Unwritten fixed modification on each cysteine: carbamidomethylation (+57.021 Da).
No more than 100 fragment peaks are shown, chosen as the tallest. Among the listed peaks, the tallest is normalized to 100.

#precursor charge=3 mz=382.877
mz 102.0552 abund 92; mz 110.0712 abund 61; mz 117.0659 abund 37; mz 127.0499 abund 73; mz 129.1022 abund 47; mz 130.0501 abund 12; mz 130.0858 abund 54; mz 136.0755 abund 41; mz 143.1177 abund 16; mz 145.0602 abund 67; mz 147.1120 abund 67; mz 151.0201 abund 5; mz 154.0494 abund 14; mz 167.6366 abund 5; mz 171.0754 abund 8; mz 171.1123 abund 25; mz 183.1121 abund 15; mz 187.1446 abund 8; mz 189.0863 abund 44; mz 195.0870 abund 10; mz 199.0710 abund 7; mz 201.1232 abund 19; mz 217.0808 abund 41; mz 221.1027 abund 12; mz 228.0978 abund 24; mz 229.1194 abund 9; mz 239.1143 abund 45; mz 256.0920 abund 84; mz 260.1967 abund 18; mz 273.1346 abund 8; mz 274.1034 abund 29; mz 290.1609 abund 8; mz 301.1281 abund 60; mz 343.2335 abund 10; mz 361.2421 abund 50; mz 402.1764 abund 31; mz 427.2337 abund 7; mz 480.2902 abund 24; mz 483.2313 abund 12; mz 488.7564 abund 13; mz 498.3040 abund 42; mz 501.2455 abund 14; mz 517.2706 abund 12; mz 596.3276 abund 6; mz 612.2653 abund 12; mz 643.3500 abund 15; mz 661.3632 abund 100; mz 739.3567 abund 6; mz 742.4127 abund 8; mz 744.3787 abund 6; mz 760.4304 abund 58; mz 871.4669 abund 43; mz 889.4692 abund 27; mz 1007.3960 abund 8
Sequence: IGSEVYHTLK
Certainty: very strong
Lower-ranked matches: -
Calculated monoisotopic mass: 1145.6081 Da; Share of listed intensity explained: 89%; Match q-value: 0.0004; Protein: phosphopyruvate hydratase (DASC09_020680, A0AAV5QIS0); Residues: 185-194; Observed mass: 1145.609 Da
Peak annotations: 661.3632 is y5+, 102.0552 is E immonium, 256.0920 is int(GSE-H2O), 127.0499 is int(GS-H2O), 147.1120 is y1+, 145.0602 is int(GS), 110.0712 is H immonium, 301.1281 is int(YH), 760.4304 is y6+, 130.0858 is y1-NH3+, 361.2421 is y3+, 129.1022 is y1-H2O+, 239.1143 is int(HT), 189.0863 is int(SE-CO), 871.4669 is y7-H2O+, 498.3040 is y4+, 136.0755 is Y immonium, 217.0808 is int(SE), 117.0659 is int(GS-CO), 402.1764 is int(YHT), 274.1034 is int(GSE), 889.4692 is y7+, 171.1123 is b2+, 480.2902 is y4-H2O+, 201.1232 is int(EV-CO), 260.1967 is y2+, 143.1177 is a2+, 643.3500 is y5-H2O+, 501.2455 is int(VYHT), 488.7564 is y8++, 517.2706 is y9++, 221.1027 is int(HT-H2O), 343.2335 is y3-H2O+, 229.1194 is int(EV), 742.4127 is y6-H2O+, 273.1346 is int(YH-CO), 199.0710 is int(SE-H2O)

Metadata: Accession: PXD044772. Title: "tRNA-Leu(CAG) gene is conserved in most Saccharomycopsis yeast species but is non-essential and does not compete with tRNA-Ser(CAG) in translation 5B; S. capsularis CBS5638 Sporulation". Taxon: Saccharomycopsis capsularis. Conditions of this sample: strain: CBS5638; material: cells; treatment: sporulation; time: 24 days; medium: YM agar. Proteins were proteolysed with trypsin. Acquisition instrument: Q Exactive. Charge deconvolution was applied to those fragments whose charge was readable.